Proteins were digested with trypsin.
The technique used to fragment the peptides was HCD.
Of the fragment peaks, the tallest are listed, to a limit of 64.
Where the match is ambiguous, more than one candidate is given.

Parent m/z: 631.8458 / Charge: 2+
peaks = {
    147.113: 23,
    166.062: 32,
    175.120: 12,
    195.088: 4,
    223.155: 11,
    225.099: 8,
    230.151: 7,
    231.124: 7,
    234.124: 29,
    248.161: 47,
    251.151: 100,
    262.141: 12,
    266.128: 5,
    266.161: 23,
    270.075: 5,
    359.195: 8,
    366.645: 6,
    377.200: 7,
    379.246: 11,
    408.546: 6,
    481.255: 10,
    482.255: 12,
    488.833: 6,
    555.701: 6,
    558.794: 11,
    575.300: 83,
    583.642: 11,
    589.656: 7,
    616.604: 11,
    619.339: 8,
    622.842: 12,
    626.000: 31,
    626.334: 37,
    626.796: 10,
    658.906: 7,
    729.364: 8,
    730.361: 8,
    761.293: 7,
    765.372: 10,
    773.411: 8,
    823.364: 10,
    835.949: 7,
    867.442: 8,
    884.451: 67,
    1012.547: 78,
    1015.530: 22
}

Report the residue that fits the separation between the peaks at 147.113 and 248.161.
The spacing comes out at 101.048. That corresponds to threonine (T), residue mass 101.048.

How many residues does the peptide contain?
Its length is 10 residues.

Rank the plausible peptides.
  IHKHQEIETK - 0.99

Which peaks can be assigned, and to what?
147.113 y1+, 248.161 y2+, 377.200 y3+, 619.339 y5+, 884.451 y7+, 1012.547 y8+, 575.300 y9++, 251.151 b2+, 379.246 b3+, 773.411 b6+, 1015.530 b8+, 558.794 b9++, 230.151 y2-H2O+, 359.195 y3-H2O+, 730.361 y6-NH3+, 223.155 a2+, 622.842 precursor-H2O++, 266.161 int HK

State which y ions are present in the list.
y1, y2, y3, y5, y7, y8 and y9.

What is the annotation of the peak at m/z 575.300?
The peak at m/z 575.300 comes from y9++, that is, the last 9 residues (HKHQEIETK), charge 2+.

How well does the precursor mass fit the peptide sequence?
Computed m/z 631.8462, giving -0.7 ppm error.